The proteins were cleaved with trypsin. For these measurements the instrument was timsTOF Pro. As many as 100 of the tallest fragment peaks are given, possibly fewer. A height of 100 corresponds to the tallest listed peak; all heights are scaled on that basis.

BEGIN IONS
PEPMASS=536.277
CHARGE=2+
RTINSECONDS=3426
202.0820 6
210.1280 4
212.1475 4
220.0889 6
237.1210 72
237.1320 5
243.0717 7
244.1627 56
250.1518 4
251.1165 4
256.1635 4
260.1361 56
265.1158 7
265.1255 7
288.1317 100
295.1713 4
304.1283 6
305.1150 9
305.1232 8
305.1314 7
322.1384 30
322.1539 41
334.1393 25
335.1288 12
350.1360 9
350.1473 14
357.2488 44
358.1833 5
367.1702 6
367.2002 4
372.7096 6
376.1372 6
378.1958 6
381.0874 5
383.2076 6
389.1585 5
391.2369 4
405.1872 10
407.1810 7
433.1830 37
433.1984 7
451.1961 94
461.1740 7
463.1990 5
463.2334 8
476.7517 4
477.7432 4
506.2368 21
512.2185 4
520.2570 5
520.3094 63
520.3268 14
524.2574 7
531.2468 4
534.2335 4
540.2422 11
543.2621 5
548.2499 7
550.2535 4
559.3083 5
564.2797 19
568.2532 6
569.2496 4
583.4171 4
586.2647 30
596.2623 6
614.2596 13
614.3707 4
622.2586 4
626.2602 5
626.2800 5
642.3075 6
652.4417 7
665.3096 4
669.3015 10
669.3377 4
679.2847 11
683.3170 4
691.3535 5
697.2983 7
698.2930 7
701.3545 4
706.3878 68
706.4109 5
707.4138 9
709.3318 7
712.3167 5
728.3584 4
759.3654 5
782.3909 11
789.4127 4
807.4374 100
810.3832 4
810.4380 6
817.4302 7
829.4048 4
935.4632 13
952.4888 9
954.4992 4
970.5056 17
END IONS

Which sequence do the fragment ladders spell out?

The uncharged mass of the precursor at m/z 536.277 (2+) is 1070.539 Da.

y ions, from the C-terminus, starting at water plus a proton (19.018):
y2 244.1627: +225.1449 = perhaps K + P (order unknown)
y3 357.2488: +113.0861 = L/I
y4 520.3094: +163.0606 = Y
y5 706.3878: +186.0784 = W
y6 807.4374: +101.0496 = T
y7 970.5056: +163.0682 = Y
Final y -> MH+: 101.04 = T

Result: TYTWYL[gap 225.1449], incomplete where a mass is shown. Each L may be isoleucine.

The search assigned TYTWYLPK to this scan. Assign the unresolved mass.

225.1449: PK, 225.148 by calculation
The peptide's calculated mass is 1070.544 Da.

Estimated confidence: secure
Assigned peaks:
y6 807.4374
int. YTW 451.1961
a2 237.1210
y5 706.3878
y4 520.3094
y2 244.1627
y3 357.2488
int. YTW-18 433.1830
int. TWYL 564.2797
y7 970.5056
int. YTWY 614.2596
y7-18 952.4888
int. WYL 463.2334
b2 265.1158
b5-18 697.2983
y7-18^2+ 476.7517
y6-18 789.4127
b4-18 534.2335
b6-18 810.3832